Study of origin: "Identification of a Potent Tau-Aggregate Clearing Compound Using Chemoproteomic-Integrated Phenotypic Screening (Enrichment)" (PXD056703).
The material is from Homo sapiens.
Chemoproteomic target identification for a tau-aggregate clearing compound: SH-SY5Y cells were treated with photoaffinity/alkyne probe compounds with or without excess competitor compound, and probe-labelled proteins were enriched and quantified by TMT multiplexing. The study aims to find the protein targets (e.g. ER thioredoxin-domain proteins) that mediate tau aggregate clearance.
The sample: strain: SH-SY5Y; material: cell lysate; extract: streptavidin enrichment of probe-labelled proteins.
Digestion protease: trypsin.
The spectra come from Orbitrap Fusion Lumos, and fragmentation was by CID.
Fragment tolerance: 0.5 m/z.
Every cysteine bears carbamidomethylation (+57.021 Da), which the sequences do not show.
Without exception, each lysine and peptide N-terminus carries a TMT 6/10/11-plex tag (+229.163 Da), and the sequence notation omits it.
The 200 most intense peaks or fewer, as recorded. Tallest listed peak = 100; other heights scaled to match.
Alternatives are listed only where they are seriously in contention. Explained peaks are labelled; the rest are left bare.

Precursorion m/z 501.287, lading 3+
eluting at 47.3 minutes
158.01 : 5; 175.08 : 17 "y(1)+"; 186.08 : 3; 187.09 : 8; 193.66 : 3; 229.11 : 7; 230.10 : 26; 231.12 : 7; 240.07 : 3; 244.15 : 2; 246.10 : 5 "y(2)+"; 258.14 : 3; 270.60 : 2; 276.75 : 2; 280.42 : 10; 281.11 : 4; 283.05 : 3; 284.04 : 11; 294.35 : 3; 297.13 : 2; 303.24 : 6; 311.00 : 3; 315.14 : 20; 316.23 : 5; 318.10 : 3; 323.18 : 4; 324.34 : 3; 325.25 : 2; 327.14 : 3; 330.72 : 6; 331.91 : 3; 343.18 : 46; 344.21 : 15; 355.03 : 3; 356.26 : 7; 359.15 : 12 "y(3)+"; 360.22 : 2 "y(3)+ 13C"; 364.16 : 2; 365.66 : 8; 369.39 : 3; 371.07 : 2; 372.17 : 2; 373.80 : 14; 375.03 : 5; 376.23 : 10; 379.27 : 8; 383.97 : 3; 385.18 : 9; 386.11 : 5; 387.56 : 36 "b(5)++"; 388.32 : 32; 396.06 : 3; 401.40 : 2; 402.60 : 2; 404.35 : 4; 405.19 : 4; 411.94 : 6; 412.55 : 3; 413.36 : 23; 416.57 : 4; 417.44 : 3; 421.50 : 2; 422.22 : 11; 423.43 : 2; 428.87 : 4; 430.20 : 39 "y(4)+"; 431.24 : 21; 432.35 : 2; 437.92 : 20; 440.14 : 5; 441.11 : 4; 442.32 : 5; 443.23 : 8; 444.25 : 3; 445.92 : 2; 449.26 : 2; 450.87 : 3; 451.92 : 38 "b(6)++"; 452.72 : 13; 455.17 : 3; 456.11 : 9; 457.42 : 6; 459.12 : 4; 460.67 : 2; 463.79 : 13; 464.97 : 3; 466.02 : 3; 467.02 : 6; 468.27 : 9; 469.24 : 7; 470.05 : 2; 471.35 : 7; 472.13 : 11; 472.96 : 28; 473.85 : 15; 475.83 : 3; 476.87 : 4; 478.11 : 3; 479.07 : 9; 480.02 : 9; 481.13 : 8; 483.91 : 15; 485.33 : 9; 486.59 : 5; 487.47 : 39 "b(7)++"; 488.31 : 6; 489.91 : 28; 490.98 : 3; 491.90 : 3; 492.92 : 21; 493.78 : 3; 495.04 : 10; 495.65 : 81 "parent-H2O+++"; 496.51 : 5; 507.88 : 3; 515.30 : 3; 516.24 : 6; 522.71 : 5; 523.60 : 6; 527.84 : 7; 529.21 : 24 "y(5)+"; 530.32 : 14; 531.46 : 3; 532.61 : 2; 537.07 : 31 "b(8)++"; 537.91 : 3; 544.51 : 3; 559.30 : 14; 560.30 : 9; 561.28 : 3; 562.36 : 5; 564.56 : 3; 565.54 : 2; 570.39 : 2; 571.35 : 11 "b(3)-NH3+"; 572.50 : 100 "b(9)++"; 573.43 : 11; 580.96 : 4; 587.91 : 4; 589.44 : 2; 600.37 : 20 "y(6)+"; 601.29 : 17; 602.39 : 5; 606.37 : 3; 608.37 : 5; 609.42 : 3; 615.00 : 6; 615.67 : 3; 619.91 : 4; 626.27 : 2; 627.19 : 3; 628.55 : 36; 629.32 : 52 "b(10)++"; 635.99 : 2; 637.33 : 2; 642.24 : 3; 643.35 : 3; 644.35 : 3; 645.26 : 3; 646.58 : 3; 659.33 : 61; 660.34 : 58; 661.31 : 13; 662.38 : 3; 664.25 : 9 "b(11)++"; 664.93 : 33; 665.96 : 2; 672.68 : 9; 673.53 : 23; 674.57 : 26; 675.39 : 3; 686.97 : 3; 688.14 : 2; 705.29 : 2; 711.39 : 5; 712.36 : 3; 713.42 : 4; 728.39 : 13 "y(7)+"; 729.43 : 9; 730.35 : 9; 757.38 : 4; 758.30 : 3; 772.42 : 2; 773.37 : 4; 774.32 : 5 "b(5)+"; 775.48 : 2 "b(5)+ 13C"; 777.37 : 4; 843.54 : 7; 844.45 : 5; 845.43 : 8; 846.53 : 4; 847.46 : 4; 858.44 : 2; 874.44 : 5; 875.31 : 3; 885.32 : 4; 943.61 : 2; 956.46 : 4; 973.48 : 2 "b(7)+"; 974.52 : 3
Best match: RAMGEQAVALAR
Conf.: very high
Runners-up: none
Theoretical neutral mass: 1500.8398 Da | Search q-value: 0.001 | Species: Homo sapiens | Observed mass: 1500.839 Da